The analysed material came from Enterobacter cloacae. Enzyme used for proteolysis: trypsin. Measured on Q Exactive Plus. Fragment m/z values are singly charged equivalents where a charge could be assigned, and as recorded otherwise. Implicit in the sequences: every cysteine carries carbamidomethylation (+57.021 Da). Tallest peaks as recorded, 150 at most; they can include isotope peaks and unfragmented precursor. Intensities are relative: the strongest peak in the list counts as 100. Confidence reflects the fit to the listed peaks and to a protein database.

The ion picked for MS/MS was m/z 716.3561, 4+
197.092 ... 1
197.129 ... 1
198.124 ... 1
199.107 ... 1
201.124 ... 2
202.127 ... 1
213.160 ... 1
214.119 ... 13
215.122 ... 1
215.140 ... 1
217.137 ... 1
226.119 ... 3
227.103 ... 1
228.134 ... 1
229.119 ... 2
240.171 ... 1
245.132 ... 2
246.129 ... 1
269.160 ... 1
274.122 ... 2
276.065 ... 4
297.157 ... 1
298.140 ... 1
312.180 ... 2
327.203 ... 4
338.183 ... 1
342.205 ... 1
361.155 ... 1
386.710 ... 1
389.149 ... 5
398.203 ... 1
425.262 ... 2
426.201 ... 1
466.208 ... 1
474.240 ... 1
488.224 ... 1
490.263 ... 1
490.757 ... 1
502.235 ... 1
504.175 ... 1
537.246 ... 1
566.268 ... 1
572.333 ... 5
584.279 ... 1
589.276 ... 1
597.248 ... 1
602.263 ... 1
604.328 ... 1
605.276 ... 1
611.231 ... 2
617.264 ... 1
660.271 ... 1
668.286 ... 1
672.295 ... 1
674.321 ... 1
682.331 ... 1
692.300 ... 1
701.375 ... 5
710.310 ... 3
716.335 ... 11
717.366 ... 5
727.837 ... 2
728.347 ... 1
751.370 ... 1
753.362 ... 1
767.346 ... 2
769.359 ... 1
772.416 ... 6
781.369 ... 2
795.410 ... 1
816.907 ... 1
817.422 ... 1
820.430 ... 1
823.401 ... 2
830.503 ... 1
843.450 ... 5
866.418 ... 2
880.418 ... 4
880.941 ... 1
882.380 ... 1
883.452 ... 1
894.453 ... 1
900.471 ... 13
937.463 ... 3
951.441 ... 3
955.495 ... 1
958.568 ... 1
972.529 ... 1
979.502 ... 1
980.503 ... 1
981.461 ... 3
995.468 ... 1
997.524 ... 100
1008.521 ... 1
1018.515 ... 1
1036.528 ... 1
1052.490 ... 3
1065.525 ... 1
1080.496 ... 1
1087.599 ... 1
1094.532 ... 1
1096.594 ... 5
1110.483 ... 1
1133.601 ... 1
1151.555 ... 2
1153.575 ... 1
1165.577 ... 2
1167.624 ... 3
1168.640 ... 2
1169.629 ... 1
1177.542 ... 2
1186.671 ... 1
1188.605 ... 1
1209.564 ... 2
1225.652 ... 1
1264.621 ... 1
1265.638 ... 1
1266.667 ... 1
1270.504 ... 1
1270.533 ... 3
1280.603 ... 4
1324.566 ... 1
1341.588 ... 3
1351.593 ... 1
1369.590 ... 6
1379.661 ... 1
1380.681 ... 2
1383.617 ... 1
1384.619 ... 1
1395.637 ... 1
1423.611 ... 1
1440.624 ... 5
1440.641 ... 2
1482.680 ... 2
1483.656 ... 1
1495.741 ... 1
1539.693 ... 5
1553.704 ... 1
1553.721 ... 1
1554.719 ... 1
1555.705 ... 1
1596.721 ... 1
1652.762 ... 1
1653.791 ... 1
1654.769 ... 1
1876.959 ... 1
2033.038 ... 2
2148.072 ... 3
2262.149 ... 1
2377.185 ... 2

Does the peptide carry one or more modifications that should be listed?
No modifications to list.

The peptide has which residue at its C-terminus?
Arginine [R].

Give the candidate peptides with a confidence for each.
NVICDIDGVLMHDNVAVPGAAEFLHR
Confidence in the match: 0.99

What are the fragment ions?
197.092: b_2-NH3; 197.129: int VP; 201.124: int DI-CO; 202.127: int DI-CO 13C; 213.160: int VI; 214.119: b_2; 215.122: b_2 13C; 217.137: int LM-CO; 226.119: int PGA; 229.119: int DI; 245.132: int LM; 246.129: int IC-CO; 274.122: int IC; 276.065: int CD; 297.157: int PGAA; 312.180: y_2; 327.203: b_3; 386.710: y_6++; 389.149: int ICD; 425.262: y_3; 426.201: int PGAAE; 466.208: int HDNV; 490.263: y_9-H2O++; 490.757: y_9-NH3++; 502.235: int ICDI; 504.175: int CDID; 572.333: y_4; 602.263: b_5; 701.375: y_5; 772.416: y_6; 843.450: y_7; 883.452: y_8-NH3; 900.471: y_8; 980.503: y_9-NH3; 997.524: y_9; 1008.521: y_19-NH3++; 1065.525: y_20-H2O++; 1096.594: y_10; 1167.624: y_11; 1188.605: y_22++; 1482.680: b_13; 1596.721: b_14; 1876.959: y_17; 2033.038: y_19; 2148.072: y_20

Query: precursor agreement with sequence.
The expected m/z is 716.3561, making the error 0.0 ppm.

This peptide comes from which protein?
Ribonucleotide monophosphatase NagD (DP202_16115, A0A330GCZ3), residues 5 to 30; number of other genes with the same peptide: 3.

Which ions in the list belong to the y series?
y2, y3, y4, y5, y6, y7, y8, y9, y10, y11, y17, y19, y20 and y22.

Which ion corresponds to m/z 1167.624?
The signal at m/z 1167.624 corresponds to y_11, namely the last 11 residues (AVPGAAEFLHR), charge 1+.